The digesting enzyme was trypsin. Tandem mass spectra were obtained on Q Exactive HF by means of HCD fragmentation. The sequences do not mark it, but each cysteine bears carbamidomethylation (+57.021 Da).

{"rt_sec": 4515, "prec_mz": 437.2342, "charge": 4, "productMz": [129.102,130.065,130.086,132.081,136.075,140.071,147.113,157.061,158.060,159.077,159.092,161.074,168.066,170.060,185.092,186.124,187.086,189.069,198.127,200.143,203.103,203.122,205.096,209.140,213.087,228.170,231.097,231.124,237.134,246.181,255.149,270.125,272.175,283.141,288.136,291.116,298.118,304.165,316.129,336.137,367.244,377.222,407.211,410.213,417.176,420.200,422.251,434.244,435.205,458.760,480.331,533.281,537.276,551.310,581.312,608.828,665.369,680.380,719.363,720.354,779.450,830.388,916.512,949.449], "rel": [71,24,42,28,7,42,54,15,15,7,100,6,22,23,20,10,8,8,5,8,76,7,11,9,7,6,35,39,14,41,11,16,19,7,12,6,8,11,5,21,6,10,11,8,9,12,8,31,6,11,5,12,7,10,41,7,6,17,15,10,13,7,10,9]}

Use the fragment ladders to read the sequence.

A neutral mass of 1744.908 Da follows from the precursor at m/z 437.2342 with charge 4+.

Reading from the C-terminal end, the y series starts at water plus a proton (19.018):
y1 147.113: +128.095 = K
y2 246.181: +99.068 = V
y3 377.222: +131.041 = M
y4 434.244: +57.022 = G
y5 581.312: +147.068 = F
y6 680.380: +99.068 = V
y7 779.450: +99.070 = V
y8 916.512: +137.062 = H
From the last y ion up to MH+: 829.40 = an unresolved gap

In the b series, reading runs from the N-terminus and begins at a proton (1.007):
b2 231.097: +230.090 = possibly E + T, or M + V (order not shown)
b3 417.176: +186.079 = W

Across the two ladders, b 417.176 to the complement of y 916.512: 413.23 = an unresolved gap

Sequence with mass gaps: <230.090>W<413.23>HVVFGMVK.

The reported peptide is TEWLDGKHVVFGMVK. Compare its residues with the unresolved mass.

230.090 = TE (calculated 230.090)
413.23 = LDGK (calculated 413.227)
The whole peptide comes to 1744.897 Da, against 1744.908 measured.

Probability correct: 99%
Assignments: 129.102 y1-18 | 130.086 y1-17 | 147.113 y1 | 159.092 Imm-W | 161.074 GM-28 internal | 186.124 GK internal | 189.069 GM internal | 203.103 a2 | 205.096 FG internal | 209.140 HV-28 internal | 213.087 b2-18 | 228.170 y2-18 | 231.097 b2 | 237.134 HV internal | 246.181 y2 | 288.136 GMV internal | 298.118 EW-18 internal | 304.165 VFG internal | 316.129 EW internal | 336.137 FGM internal | 377.222 y3 | 417.176 b3 | 422.251 GKHV internal | 434.244 y4 | 435.205 VFGM internal | 458.760 y8^2 | 551.310 y10^2 | 581.312 y5 | 608.828 y11^2 | 665.369 y12^2 | 680.380 y6 | 779.450 y7 | 916.512 y8 | 949.449 b8-18